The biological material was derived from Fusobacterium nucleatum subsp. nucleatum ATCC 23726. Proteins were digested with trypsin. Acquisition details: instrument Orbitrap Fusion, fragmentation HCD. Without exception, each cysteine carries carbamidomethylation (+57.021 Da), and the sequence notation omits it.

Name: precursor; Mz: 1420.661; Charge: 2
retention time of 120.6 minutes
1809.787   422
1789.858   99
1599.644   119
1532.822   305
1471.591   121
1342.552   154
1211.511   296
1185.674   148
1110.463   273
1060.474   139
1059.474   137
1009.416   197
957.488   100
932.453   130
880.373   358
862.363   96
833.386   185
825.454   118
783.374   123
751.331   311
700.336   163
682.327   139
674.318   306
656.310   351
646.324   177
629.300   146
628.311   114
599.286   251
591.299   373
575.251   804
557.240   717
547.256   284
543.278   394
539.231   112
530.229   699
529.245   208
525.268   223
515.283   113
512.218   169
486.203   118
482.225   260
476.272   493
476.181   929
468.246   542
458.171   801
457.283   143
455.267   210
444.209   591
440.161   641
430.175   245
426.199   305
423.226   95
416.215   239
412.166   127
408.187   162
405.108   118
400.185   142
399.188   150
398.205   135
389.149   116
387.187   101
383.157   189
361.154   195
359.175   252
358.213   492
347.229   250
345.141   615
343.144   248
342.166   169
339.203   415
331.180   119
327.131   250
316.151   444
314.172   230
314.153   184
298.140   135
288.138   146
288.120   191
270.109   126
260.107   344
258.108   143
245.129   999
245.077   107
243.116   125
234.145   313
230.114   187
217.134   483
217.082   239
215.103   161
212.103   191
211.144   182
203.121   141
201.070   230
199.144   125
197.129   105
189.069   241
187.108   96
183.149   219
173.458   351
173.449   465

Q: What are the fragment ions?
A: 234.145 (y2), 347.229 (y3), 476.272 (y4), 591.299 (y5), 751.331 (y6), 880.373 (y7), 1009.416 (y8), 1110.463 (y9), 1211.511 (y10), 1342.552 (y11), 1471.591 (y12), 1599.644 (y13), 1809.787 (y15), 189.069 (b2), 260.107 (b3), 361.154 (b4), 476.181 (b5), 575.251 (b6), 674.318 (b7), 862.363 (y7-18), 343.144 (b4-18), 458.171 (b5-18), 557.240 (b6-18), 656.310 (b7-18), 547.256 (a6), 646.324 (a7), 212.103 (internal-GAT-18), 230.114 (internal-GAT), 270.109 (internal-ATD-18), 288.120 (internal-ATD), 298.140 (internal-TDV-18), 314.172 (internal-DVV), 316.151 (internal-TDV), 339.203 (internal-PIQ), 345.141 (internal-GATD), 358.213 (internal-PFL), 387.187 (internal-ATDV), 389.149 (internal-QEM), 405.108 (internal-ECN(+0.98)), 455.267 (internal-PFLP), 457.283 (internal-VPFL), 468.246 (internal-PIQE), 599.286 (internal-PIQEM), 700.336 (internal-PIQEMT)

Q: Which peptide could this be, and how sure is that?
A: MGATDVVPFLPIQEMTTEECN(+0.98)EISK
How sure: 0.99

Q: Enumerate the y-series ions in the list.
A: y2, y3, y4, y5, y6, y7, y8, y9, y10, y11, y12, y13 and y15.

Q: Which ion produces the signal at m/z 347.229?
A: mz=347.229; ion=y3; description=the last 3 residues (ISK), charge 1+

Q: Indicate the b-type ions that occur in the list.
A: b2, b3, b4, b5, b6 and b7.